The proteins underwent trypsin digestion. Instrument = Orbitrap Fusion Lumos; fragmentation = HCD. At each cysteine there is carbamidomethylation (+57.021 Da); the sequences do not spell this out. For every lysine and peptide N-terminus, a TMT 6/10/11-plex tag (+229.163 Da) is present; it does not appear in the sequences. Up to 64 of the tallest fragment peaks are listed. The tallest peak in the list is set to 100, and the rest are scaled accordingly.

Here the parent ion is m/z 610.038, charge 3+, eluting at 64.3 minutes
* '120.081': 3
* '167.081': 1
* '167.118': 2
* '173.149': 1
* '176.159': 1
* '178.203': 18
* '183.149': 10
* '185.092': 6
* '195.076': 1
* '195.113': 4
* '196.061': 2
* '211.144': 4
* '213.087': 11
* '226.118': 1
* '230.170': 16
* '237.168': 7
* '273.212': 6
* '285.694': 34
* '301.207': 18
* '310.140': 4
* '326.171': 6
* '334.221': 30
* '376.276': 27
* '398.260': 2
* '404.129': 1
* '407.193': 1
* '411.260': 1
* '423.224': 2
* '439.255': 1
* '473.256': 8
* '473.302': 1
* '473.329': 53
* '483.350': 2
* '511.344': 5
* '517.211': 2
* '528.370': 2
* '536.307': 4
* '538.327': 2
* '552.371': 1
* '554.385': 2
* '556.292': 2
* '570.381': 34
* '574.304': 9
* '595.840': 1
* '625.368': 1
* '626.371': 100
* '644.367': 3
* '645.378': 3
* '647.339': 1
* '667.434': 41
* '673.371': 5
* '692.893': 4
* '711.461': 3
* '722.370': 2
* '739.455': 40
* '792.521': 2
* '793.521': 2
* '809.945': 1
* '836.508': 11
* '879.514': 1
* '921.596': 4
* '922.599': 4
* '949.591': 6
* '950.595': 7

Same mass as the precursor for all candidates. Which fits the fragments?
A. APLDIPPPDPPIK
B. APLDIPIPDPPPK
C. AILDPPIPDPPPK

APLDIPIPDPPPK, choice B. Per candidate, the matched b and y ions number 7 for A, 15 for B and 12 for C.

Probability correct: 99%
What each peak is: 376.28 = y1, 473.33 = y2, 237.17 = y2(2+), 570.38 = y3, 285.69 = y3(2+), 667.43 = y4, 334.22 = y4(2+), 879.51 = y6, 301.21 = b1, 398.26 = b2, 511.34 = b3, 626.37 = b4, 739.46 = b5, 836.51 = b6, 949.59 = b7, 552.37 = y3-H2O, 273.21 = a1, 483.35 = a3, 711.46 = a5, 921.60 = a7, 167.12 = internal-PP-CO, 183.15 = internal-PL-CO, 185.09 = internal-PD-CO, 195.11 = internal-PP, 211.14 = internal-PL, 213.09 = internal-PD, 310.14 = internal-PDP, 326.17 = internal-PLD, 407.19 = internal-PDPP, 423.22 = internal-PIPD, 439.26 = internal-PLDI, 536.31 = internal-PLDIP, 230.17 = whole tag, 922.60 = a7+i, 950.60 = b7+i